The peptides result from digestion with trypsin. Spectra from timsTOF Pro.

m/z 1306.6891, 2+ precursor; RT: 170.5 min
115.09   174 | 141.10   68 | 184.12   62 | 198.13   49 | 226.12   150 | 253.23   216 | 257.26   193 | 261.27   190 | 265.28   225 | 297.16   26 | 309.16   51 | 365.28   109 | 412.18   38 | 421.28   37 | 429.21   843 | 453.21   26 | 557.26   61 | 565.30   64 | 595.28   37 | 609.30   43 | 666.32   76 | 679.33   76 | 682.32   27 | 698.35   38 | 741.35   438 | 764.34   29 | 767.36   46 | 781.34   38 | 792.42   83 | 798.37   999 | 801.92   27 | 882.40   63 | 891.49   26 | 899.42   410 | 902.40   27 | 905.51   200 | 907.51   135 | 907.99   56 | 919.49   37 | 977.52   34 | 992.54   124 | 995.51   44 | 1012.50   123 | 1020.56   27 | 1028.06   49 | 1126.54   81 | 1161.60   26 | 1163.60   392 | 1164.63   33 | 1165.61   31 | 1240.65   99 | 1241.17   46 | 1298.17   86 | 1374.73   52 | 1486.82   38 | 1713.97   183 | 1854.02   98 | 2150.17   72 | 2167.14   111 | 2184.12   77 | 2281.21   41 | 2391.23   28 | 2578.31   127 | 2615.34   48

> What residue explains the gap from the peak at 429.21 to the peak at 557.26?
The gap amounts to 128.05; the matching residue is glutamine (Q) at residue mass 128.06.

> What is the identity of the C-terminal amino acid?
Asparagine, written N.

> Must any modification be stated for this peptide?
Yes, list a TMTpro tag on the N-terminus.

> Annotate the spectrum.
y4 429.21 | y5 +Q 557.26 | y7 +PS 741.35 | y8 +G 798.37 | y9 +T 899.42 | y10 +L 1012.50 | y11 +N 1126.54 | b3 +[TMTpro]-MEN 679.33 | b4 +I 792.42 | b5 +L 905.51 | b6 +S 992.54 | b8 +GN 1163.60 | b11 +PLL 1486.82 | b19 2281.21 | y4-NH3 412.18 | y8-NH3 781.34 | y9-NH3 882.40 | b15-H2O 1854.02 | b18-NH3 2167.14 | parent-NH3^2 1298.17 | internal-QP 226.12 | internal-PSQPQA 609.30

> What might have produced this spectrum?
[TMTpro]-MENILSGNPLLNLTGPSQPQAN
How sure: 99%

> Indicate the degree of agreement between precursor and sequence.
The calculated value is m/z 1306.6873, and the resulting error is +1.4 ppm.